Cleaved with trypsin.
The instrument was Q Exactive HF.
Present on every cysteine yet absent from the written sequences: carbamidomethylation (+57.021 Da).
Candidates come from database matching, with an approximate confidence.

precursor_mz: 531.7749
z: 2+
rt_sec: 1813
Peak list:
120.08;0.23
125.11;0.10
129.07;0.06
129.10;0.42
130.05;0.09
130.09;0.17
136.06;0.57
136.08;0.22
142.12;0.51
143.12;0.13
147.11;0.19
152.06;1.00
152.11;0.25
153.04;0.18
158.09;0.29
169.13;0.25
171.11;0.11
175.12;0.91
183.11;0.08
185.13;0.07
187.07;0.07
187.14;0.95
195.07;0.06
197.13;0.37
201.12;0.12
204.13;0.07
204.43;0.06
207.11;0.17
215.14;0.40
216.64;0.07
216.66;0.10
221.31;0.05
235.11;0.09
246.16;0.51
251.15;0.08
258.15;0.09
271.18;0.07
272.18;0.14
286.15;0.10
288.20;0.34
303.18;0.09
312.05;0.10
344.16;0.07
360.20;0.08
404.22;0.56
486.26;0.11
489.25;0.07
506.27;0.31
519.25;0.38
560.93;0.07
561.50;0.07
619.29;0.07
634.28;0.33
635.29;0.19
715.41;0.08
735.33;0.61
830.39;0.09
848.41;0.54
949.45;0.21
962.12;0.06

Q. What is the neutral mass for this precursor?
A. 1061.535 Da, where the mass equals 2 times (m/z − 1.00728).

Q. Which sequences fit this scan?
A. LTLTDDTQR - 0.99

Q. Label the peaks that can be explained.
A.
  158.09 y1-NH3+
  175.12 y1+
  187.14 a2+
  197.13 b2-H2O+
  215.14 b2+
  286.15 y2-NH3+
  303.18 y2+
  404.22 y3+
  519.25 y4+
  634.28 y5+
  735.33 y6+
  830.39 y7-H2O+
  848.41 y7+
  949.45 y8+

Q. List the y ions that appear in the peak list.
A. y1, y2, y3, y4, y5, y6, y7 and y8.

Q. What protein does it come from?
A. Aspartate--ammonia ligase (asnA, B4F0D5, Proteus mirabilis), residues 265 to 273.

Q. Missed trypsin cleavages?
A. No site was missed.

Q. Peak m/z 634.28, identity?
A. m/z 634.28 is due to y5+, that is, the last 5 residues (DDTQR), charge 1+.